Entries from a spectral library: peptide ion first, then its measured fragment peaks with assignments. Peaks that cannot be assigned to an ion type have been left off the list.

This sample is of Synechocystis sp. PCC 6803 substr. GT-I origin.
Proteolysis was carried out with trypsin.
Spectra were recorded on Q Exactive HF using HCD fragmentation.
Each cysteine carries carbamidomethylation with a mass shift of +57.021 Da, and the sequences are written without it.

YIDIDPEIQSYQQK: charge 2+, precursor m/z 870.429
136.075 = 57 (immonium Y)
249.159 = 100 (a2)
277.154 = 36 (b2)
344.144 = 10 (int. DID)
392.181 = 74 (b3)
560.783 = 11 (y9^2+)
566.292 = 31 (y4)
620.293 = 9 (b5)
653.321 = 17 (y5)
781.385 = 14 (y6)
894.469 = 9 (y7)
1120.560 = 62 (y9)
1235.591 = 21 (y10)
1463.696 = 12 (y12)
Conf.: high, 99%

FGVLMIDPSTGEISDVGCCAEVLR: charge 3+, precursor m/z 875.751
205.098 = 5 (b2)
288.203 = 13 (y2)
387.271 = 11 (y3)
389.254 = 4 (a4)
417.250 = 8 (b4)
454.211 = 4 (y7^2+)
472.205 = 5 (int. PSTGE)
516.314 = 9 (y4)
520.295 = 5 (a5)
548.290 = 15 (b5)
585.291 = 5 (int. PSTGEI)
587.351 = 12 (y5)
633.380 = 6 (a6)
661.375 = 15 (b6)
747.382 = 20 (y6)
776.402 = 14 (b7)
907.413 = 23 (y7)
925.424 = 5 (y17^2+)
964.434 = 100 (y8)
1063.501 = 20 (y9)
1178.530 = 18 (y10)
1247.598 = 23 (b12)
1265.562 = 31 (y11)
1360.688 = 4 (b13)
1378.650 = 5 (y12)
1562.746 = 6 (b15)
1564.722 = 4 (y14)
Conf.: high, 99%

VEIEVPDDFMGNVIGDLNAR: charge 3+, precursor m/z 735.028
172.072 = 5 (int. GN)
175.119 = 8 (y1)
201.124 = 18 (a2)
229.118 = 43 (b2)
243.134 = 14 (int. EI)
328.114 = 17 (int. PDD)
342.202 = 17 (b3)
372.176 = 6 (int. EIE)
471.245 = 28 (b4)
473.283 = 27 (y4)
475.183 = 10 (int. PDDF)
570.313 = 16 (b5)
588.309 = 13 (y5)
606.222 = 6 (int. PDDFM)
645.331 = 94 (y6)
758.415 = 100 (y7)
817.388 = 8 (y15^2+)
857.482 = 13 (y8)
897.421 = 6 (b8)
971.530 = 5 (y9)
1011.527 = 5 (y10-NH3)
1028.549 = 26 (y10)
1044.487 = 9 (b9)
1159.588 = 8 (y11)
Conf.: high, 99%

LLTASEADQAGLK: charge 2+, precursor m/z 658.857
101.071 = 16 (immonium Q)
129.102 = 6 (y1-H2O)
145.097 = 20 (int. TA-CO)
147.113 = 10 (y1)
173.092 = 22 (int. TA)
197.128 = 13 (int. LT-H2O)
199.181 = 100 (a2)
215.139 = 7 (int. LT)
227.175 = 56 (b2)
310.212 = 14 (b3-H2O)
317.219 = 10 (y3)
328.223 = 14 (b3)
381.250 = 8 (b4-H2O)
388.256 = 12 (y4)
516.314 = 12 (y5)
536.766 = 13 (y11-H2O^2+)
631.341 = 16 (y6)
702.378 = 30 (y7)
831.421 = 27 (y8)
918.453 = 77 (y9)
989.490 = 39 (y10)
1072.528 = 7 (y11-H2O)
1090.538 = 79 (y11)
Conf.: high, 99%